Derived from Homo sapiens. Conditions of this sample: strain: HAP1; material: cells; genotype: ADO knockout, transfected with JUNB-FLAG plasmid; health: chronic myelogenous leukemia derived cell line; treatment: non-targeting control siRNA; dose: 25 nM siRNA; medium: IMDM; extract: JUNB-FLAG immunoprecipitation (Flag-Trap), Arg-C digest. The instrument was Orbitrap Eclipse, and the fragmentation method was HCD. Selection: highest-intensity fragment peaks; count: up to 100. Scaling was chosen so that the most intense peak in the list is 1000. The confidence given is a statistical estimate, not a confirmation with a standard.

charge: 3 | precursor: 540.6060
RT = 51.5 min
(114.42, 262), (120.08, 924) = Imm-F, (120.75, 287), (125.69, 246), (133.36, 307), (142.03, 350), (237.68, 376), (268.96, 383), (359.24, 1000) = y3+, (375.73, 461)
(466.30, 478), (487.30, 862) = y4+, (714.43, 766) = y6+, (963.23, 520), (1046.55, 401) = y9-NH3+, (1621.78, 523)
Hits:
1. QTTPESDFNLQALR | uncertain, 60%
Precursor neutral mass: 1618.796 Da